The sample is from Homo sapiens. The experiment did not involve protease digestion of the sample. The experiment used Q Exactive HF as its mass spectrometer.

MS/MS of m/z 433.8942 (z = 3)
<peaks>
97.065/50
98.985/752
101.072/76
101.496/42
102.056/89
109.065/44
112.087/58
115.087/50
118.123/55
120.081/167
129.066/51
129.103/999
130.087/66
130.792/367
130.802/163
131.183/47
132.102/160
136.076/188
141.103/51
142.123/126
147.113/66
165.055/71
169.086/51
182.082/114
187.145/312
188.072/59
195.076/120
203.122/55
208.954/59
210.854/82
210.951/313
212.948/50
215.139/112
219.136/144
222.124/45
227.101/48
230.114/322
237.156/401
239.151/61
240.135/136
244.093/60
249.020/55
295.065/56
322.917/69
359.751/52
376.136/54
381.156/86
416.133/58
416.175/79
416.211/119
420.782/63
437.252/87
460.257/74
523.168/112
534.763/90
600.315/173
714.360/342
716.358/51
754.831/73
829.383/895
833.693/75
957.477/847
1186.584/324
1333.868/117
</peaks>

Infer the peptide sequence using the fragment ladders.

Precursor record: m/z 433.8942 | charge 3+ | neutral mass 1298.661 Da.

y ladder, starting at 19.018 for water plus a proton, read from the C-terminus:
y1 182.082: +163.064 = Y
y3 437.252: +255.170 = a gap that fits R + V (order open)
y4 600.315: +163.063 = Y
y5 714.360: +114.045 = N
y6 829.383: +115.023 = D
y7 957.477: +128.094 = K
y9 1186.584: +229.107 = a gap that fits Q + T (order open)
MH+ exceeds the last y ion by 113.08, corresponding to L/I

From these steps alone: L[229.107]KDNY[255.170]Y. Each L may be isoleucine.

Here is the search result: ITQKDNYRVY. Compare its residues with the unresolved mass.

The gap of 229.107 is TQ, calculated 229.106.
The gap of 255.170 is RV, calculated 255.170.
Whole peptide: calculated 1298.662 Da, measured 1298.661.

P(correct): 99%
Assigned peaks:
imm. Q	101.072
imm. R-NH3	112.087
imm. Y	136.076
y1	182.082
a2	187.145
b2	215.139
y3	437.252
y8-NH3^2	534.763
y4	600.315
y5	714.360
y6	829.383
y7	957.477
y9	1186.584